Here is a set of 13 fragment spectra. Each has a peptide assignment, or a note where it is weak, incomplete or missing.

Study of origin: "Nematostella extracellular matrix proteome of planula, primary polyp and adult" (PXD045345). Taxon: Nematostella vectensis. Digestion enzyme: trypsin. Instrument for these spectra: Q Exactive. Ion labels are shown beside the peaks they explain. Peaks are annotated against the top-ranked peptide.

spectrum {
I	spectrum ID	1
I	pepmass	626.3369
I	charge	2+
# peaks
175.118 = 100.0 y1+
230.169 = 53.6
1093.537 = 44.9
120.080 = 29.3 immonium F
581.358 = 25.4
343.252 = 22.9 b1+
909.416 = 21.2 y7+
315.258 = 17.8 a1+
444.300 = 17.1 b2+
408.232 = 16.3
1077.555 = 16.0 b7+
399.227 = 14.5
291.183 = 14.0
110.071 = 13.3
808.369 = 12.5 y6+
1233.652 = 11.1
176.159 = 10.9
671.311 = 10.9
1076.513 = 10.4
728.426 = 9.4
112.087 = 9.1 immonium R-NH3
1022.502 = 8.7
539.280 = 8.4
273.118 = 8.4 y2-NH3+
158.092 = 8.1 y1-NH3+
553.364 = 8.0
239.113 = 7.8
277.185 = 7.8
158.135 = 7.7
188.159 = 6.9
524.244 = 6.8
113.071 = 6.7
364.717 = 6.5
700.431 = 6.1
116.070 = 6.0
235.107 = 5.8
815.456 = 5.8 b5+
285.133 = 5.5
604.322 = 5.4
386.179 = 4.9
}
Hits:
#1 [+229.1629]-LTNEQFDR (confidence 35%)

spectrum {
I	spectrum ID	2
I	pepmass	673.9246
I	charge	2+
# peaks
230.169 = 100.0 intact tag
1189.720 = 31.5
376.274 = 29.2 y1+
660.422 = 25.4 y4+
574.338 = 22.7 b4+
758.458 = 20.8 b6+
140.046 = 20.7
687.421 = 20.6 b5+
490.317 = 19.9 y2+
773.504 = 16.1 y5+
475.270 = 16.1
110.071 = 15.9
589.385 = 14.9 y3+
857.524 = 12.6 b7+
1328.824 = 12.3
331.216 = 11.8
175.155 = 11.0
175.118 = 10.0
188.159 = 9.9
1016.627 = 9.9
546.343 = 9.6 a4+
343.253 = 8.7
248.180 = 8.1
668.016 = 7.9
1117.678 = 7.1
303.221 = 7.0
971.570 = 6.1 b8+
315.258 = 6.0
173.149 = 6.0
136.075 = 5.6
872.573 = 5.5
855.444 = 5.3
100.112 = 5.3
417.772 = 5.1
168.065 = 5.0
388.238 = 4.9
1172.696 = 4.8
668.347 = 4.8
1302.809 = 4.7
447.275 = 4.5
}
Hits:
#1 [+229.1629]-SLSGIAVNK[+229.1629] (confidence 85%)

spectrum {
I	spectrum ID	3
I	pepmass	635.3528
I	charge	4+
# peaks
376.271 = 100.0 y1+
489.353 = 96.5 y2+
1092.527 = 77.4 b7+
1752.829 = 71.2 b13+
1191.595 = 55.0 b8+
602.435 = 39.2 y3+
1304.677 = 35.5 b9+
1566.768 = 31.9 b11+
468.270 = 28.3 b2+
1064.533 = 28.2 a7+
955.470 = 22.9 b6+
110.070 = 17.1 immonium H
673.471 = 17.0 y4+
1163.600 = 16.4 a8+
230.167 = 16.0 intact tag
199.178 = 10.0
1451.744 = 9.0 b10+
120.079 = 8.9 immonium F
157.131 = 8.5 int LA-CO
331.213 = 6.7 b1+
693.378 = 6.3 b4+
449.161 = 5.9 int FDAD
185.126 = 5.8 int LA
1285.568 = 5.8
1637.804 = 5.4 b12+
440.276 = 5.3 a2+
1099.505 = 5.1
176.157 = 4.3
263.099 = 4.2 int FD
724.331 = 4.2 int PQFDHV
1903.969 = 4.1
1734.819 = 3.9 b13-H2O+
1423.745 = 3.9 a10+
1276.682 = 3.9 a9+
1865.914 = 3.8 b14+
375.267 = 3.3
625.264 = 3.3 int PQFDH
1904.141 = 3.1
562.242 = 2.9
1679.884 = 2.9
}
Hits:
#1 [+229.1629]-THPQFDHVLFDADLALIK[+229.1629] (confidence 99%)

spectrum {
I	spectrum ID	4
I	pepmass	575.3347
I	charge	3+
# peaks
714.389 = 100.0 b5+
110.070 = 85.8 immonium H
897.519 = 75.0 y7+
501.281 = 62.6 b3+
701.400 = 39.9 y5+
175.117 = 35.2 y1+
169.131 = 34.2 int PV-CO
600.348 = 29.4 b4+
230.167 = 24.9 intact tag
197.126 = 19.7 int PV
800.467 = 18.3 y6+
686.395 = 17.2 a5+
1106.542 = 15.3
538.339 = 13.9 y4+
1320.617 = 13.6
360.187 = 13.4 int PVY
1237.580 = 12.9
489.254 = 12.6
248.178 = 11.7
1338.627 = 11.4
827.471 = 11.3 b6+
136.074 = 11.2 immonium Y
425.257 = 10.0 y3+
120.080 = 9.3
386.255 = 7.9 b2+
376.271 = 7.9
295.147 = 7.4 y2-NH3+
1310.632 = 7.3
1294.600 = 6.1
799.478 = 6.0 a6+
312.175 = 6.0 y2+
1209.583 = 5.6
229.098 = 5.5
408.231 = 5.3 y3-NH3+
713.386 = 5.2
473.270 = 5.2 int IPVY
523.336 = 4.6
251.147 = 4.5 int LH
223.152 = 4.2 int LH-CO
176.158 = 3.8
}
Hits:
#1 [+229.1629]-GVDVNIPVYILHR (confidence 99%)

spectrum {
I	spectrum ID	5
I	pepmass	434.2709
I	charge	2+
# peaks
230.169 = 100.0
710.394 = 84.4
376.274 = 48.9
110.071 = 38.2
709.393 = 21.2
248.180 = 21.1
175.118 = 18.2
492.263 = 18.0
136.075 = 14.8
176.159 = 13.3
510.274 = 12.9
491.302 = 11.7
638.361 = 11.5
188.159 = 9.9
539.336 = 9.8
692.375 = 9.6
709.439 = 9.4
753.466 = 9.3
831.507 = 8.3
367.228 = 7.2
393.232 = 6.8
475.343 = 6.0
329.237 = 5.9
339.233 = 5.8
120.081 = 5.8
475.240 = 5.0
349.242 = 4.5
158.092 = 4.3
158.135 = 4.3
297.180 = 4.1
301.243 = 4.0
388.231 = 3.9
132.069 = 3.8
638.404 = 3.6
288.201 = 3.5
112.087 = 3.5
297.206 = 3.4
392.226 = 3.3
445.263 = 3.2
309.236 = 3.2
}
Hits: no reliable match

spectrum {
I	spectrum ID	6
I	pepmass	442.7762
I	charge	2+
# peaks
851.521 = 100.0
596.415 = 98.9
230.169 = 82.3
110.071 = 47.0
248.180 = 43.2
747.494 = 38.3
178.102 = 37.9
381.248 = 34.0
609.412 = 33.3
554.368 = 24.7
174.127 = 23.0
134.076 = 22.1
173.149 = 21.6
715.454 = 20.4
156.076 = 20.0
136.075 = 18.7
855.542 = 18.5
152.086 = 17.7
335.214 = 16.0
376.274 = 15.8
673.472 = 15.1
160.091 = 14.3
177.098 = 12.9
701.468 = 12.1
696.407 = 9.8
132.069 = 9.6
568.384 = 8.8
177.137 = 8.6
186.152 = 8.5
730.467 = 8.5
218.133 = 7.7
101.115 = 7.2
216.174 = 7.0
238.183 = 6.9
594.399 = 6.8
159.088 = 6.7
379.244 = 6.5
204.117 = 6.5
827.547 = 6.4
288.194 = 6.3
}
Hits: unassigned

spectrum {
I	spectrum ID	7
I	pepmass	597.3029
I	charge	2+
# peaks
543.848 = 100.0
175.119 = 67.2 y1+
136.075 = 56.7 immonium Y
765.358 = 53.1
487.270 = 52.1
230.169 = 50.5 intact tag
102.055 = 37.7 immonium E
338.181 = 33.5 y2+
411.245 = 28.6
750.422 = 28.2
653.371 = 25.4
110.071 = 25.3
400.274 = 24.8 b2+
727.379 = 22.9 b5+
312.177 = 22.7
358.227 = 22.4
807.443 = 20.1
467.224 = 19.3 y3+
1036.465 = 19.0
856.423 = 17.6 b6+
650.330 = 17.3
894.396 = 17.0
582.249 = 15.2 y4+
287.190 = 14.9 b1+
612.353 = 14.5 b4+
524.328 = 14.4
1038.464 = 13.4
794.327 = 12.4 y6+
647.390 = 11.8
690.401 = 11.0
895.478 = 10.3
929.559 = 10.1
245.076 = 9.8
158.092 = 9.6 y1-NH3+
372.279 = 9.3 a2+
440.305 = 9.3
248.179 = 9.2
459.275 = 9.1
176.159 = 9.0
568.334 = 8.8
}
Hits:
#1 [+229.1629]-GIPDDEYR (confidence 95%)

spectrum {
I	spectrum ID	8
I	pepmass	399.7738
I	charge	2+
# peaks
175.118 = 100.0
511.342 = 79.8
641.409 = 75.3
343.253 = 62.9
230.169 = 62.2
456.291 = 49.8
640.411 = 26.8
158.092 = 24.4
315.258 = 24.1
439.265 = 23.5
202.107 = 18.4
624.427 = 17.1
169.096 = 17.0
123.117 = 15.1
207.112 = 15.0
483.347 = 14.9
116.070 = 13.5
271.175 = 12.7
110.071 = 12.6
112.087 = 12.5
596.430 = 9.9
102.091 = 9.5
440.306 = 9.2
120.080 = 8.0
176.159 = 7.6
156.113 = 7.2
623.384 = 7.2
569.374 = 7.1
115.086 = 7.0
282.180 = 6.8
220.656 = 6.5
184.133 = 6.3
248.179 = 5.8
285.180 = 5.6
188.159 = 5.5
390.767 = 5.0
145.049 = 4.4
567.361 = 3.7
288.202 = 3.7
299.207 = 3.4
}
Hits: unidentified

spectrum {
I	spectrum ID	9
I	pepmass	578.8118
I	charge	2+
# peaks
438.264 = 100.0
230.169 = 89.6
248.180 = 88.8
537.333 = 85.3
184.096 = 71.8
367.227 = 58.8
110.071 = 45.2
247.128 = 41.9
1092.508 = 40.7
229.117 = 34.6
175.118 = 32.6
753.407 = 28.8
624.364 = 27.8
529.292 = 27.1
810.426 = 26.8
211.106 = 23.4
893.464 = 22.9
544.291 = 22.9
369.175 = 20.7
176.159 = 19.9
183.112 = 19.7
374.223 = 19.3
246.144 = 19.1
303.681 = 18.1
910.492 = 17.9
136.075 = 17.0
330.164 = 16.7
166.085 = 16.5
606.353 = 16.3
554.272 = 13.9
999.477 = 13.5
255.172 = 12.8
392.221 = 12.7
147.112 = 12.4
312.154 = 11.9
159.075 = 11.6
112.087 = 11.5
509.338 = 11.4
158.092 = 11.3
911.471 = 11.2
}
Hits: unidentified

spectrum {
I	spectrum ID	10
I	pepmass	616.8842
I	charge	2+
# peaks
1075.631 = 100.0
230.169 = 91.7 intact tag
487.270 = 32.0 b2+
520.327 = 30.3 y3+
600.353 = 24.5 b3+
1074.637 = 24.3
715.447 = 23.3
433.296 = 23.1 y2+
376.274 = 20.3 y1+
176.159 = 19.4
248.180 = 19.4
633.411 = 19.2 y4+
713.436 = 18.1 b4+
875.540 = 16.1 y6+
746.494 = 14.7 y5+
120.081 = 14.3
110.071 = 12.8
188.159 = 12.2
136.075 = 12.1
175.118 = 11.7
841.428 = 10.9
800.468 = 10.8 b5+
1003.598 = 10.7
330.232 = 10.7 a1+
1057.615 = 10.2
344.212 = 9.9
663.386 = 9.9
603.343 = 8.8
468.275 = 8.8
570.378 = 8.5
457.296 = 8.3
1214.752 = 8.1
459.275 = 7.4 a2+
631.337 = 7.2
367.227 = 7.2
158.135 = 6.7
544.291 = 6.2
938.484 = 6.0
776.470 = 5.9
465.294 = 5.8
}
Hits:
#1 [+229.1629]-QELLSGK[+229.1629] (confidence 90%)

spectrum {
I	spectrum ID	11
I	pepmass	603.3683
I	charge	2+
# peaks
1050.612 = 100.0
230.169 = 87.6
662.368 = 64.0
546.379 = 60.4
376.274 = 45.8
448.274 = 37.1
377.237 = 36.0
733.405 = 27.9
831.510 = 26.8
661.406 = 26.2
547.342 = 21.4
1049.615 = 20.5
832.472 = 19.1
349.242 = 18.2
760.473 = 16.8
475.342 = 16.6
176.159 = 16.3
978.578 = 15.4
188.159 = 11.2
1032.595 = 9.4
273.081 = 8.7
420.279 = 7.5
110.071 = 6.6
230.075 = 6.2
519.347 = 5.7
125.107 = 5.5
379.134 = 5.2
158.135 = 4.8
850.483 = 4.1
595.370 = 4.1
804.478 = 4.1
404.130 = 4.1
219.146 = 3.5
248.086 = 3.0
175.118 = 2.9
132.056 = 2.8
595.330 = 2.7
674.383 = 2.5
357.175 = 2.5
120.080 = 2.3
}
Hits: unassigned

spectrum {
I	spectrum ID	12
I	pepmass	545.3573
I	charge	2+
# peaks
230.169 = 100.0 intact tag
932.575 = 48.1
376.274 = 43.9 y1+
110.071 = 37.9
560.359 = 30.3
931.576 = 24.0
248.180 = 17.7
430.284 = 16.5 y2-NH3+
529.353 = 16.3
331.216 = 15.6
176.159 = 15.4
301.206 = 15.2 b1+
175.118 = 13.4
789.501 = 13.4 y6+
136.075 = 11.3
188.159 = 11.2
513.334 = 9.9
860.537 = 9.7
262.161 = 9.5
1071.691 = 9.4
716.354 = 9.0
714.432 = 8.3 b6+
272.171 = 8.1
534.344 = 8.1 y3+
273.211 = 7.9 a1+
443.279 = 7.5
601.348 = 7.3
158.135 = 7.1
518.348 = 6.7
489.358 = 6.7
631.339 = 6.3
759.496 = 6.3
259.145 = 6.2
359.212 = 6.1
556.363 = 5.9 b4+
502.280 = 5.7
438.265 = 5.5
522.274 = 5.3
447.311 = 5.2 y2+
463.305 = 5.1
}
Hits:
#1 [+229.1629]-AAIASAK[+229.1629] (confidence 50%)
#2 [+229.1629]-AAATVAK[+229.1629] (confidence 10%)
More than one sequence is compatible with the scan.

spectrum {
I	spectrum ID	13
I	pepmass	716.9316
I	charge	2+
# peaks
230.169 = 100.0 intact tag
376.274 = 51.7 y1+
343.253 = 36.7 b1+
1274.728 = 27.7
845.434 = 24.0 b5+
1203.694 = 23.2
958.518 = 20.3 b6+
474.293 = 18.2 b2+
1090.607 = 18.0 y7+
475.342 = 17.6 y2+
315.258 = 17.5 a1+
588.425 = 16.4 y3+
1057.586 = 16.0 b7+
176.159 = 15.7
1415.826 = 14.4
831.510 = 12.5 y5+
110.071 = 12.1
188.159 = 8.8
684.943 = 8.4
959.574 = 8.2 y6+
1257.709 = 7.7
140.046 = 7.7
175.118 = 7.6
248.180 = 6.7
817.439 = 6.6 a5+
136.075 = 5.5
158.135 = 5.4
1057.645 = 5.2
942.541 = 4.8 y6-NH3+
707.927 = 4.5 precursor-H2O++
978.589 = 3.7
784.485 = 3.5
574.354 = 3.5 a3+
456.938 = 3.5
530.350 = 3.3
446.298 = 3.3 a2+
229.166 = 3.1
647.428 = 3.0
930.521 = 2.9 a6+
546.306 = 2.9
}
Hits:
#1 [+229.1629]-LMQNELVK[+229.1629] (confidence 90%)